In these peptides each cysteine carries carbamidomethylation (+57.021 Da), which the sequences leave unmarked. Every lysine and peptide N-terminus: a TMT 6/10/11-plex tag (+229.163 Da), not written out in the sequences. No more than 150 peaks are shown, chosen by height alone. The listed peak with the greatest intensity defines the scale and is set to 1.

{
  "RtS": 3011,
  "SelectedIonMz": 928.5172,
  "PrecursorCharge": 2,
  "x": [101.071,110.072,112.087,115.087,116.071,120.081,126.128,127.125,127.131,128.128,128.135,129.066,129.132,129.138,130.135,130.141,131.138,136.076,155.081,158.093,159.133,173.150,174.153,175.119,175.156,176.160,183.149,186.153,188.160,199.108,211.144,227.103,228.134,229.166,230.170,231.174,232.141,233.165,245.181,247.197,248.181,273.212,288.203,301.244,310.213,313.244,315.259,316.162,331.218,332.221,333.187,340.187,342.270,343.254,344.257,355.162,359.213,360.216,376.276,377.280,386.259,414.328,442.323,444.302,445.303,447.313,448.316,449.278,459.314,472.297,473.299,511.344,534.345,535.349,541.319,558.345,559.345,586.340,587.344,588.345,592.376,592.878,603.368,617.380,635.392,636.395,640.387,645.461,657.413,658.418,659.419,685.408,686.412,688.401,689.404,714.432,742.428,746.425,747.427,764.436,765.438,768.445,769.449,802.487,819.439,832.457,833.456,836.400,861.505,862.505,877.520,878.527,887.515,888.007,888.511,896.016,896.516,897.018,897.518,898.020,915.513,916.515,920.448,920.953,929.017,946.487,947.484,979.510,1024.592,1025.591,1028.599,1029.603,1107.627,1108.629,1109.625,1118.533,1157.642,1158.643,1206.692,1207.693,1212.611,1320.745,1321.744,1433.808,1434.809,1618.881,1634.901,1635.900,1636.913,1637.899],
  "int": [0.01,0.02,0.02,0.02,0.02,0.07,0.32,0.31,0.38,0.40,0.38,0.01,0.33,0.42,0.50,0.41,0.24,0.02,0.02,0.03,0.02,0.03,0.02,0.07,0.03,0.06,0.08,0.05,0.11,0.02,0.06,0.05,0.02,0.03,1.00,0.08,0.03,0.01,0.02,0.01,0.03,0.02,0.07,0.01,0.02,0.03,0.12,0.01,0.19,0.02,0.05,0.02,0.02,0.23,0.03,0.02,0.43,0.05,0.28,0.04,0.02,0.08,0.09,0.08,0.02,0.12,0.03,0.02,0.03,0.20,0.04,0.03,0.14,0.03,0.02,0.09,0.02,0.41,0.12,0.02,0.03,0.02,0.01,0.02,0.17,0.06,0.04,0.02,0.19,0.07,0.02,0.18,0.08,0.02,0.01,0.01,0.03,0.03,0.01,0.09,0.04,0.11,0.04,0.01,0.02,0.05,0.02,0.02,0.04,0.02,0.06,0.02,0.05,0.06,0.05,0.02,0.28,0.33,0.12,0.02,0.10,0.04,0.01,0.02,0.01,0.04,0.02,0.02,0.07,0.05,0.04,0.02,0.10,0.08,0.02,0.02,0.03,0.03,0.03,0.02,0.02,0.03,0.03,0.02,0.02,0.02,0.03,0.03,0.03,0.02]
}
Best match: ELNVM[+15.9949]FIETSAK
Confidence: very strong, 99%
PTMs: oxidation on M5
Mass error: +1.7 ppm
Matched intensity: 78%
Cleavages seen: 11 of 11
Species: Mus musculus
Neutral mass: 1855.020 Da
Residues whose order the peaks leave open: none
Ion assignments: 120.08 is immonium F | 126.13 is reporter ion | 127.13 is reporter ion | 127.13 is reporter ion | 128.13 is reporter ion | 128.14 is reporter ion | 129.13 is reporter ion | 129.14 is reporter ion | 130.14 is reporter ion | 130.14 is reporter ion | 131.14 is reporter ion | 230.17 is intact tag | 231.17 is intact tag iso1 | 331.22 is a(1) | 332.22 is a(1) iso1 | 359.21 is b(1) | 360.22 is b(1) iso1 | 376.28 is y(1) | 377.28 is y(1) iso1 | 444.30 is a(2) | 445.30 is a(2) iso1 | 447.31 is y(2) | 448.32 is y(2) iso1 | 472.30 is b(2) | 473.30 is b(2) iso1 | 534.35 is y(3) | 535.35 is y(3) iso1 | 558.35 is a(3) | 559.35 is a(3) iso1 | 586.34 is b(3) | 587.34 is b(3) iso1 | 588.35 is b(3) iso2 | 617.38 is y(4)-H2O | 635.39 is y(4) | 636.40 is y(4) iso1 | 657.41 is a(4) | 658.42 is a(4) iso1 | 659.42 is a(4) iso2 | 685.41 is b(4) | 686.41 is b(4) iso1 | 746.43 is y(5)-H2O | 747.43 is y(5)-H2O iso1 | 764.44 is y(5) | 765.44 is y(5) iso1 | 768.45 is b(5)-CH4SO | 769.45 is b(5)-CH4SO iso1 | 877.52 is y(6) | 878.53 is y(6) iso1 | 896.52 is parent-CH4SO++ | 897.02 is parent-CH4SO++ iso1 | 897.52 is parent-CH4SO++ iso2 | 898.02 is parent-CH4SO++ iso3 | 915.51 is b(6)-CH4SO | 916.52 is b(6)-CH4SO iso1 | 979.51 is b(6) | 1024.59 is y(7) | 1025.59 is y(7) iso1 | 1028.60 is b(7)-CH4SO | 1029.60 is b(7)-CH4SO iso1 | 1107.63 is y(8)-CH4SO | 1108.63 is y(8)-CH4SO iso1 | 1109.63 is y(8)-CH4SO iso2 | 1157.64 is b(8)-CH4SO | 1158.64 is b(8)-CH4SO iso1 | 1206.69 is y(9)-CH4SO | 1207.69 is y(9)-CH4SO iso1 | 1320.75 is y(10)-CH4SO | 1321.74 is y(10)-CH4SO iso1

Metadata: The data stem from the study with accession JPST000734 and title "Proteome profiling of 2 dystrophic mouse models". The origin of the sample is Mus musculus. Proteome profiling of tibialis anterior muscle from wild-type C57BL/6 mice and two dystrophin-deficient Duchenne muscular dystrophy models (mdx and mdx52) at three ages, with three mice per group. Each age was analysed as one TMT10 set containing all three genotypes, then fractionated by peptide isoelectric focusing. Conditions of this sample: strain: C57BL/6 background; material: tibialis anterior muscle; health: mixed: healthy and Duchenne muscular dystrophy models; time: 80 weeks of age; multiplexed genotypes: wild type, mdx, mdx52 (3 mice each); fraction: IEF fraction 47. Proteins were cut into peptides with trypsin. The mass spectrometer used was Q Exactive, with HCD as the fragmentation method.